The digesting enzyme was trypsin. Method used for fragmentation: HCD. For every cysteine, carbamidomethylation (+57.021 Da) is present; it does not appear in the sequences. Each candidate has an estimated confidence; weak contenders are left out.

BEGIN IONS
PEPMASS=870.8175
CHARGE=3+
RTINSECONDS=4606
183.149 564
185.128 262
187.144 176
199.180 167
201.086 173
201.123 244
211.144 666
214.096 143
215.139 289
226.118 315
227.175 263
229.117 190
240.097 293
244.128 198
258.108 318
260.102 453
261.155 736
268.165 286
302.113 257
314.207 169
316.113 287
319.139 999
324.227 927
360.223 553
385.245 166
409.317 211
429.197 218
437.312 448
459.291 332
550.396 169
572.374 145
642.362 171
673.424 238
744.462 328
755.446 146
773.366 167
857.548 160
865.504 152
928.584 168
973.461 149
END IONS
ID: NGFPILIIAEDIEQEALATLVVNK
Reliability: 90%
Modifications: none; Error: -0.4 ppm; Explained intensity: 55%; Cleavages seen: 11 of 23; Residues the ladder does not order: N1-F3, P4-L6, I8-E15, N23-K24
Annotation: y2-NH3 (244.128), y2 (261.155), b3-NH3 (302.113), int(TLV) (314.207), int(AED) (316.113), b3 (319.139), int(PIL) (324.227), y3 (360.223), int(ATLV) (385.245), int(IAED) (429.197), int(PILI) (437.312), y4 (459.291), int(PILII) (550.396), y5 (572.374), b6 (642.362), y6 (673.424), y7 (744.462), b7 (755.446), y8 (857.548), y9 (928.584)